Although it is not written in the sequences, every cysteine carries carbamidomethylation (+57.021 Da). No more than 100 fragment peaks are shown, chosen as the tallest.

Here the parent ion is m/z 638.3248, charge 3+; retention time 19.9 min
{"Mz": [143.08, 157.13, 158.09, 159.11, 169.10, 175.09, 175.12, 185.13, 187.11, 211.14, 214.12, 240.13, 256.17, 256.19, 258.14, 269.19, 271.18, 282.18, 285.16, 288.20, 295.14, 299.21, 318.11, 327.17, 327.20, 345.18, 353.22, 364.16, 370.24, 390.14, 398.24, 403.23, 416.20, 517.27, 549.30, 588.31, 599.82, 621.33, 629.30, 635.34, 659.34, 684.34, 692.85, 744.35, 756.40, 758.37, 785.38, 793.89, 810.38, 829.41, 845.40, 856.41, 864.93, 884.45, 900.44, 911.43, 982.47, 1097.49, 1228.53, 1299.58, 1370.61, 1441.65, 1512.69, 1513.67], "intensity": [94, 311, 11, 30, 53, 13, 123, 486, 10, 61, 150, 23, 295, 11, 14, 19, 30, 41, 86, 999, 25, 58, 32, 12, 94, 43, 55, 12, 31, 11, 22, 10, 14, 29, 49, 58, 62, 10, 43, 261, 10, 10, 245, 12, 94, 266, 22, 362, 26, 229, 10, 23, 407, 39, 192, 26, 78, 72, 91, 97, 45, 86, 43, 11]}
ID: LAAAAMDATGRQPAAGGDIR
Estimated probability: 99%
Chemical formula: C78H133N27O27S
Bond coverage: 17 of 19
Protein: ATP synthase subunit c (atpE, Q1DF99)
Location: 29-48
Taxon: Myxococcus xanthus
Observed mass: 1911.953 Da
Peak assignments:
175.12,y1
288.20,y2
403.23,y3
517.27,y5
588.31,y6
659.34,y7
756.40,y8
884.45,y9
549.30,y11^2
599.82,y12^2
635.34,y13^2
692.85,y14^2
758.37,y15^2
793.89,y16^2
829.41,y17^2
864.93,y18^2
900.44,y19^2
185.13,b2
256.17,b3
327.20,b4
398.24,b5
158.09,y1-17
271.18,y2-17
684.34,y14-17^2
785.38,y16-17^2
856.41,y18-17^2
157.13,a2
299.21,a4
370.24,a5
143.08,int AA
169.10,int PA
214.12,int AAA
240.13,int PAA
285.16,int AAAA
318.11,int AMD

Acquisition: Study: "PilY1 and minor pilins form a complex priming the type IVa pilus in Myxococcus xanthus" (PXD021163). Derived from Myxococcus xanthus DK 1622. For digestion, trypsin was used. Mass spectrometer used: Q Exactive.